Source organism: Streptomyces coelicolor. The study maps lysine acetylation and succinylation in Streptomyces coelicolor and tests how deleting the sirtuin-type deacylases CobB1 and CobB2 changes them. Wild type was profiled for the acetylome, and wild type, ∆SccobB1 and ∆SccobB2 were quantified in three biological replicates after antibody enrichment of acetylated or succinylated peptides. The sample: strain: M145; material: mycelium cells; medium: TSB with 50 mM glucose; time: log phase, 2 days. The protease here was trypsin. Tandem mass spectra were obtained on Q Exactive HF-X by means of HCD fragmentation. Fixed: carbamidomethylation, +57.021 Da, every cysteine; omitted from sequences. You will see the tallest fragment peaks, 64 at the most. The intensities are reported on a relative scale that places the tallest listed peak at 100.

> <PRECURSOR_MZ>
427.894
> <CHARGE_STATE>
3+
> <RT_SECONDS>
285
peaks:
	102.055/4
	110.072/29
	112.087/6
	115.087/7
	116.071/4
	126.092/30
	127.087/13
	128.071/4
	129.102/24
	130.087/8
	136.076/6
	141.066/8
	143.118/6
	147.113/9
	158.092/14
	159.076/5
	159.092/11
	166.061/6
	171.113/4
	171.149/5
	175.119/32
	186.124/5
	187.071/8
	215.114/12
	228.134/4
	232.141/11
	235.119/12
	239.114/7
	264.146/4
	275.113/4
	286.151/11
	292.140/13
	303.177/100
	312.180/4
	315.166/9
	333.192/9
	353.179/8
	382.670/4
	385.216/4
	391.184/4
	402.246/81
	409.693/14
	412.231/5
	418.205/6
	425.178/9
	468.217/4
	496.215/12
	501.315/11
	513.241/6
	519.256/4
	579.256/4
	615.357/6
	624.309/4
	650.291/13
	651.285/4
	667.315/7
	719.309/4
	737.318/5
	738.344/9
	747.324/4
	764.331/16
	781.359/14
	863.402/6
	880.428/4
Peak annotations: -
Potential peptides: no reliable match
Precursor neutral mass: 1280.660 Da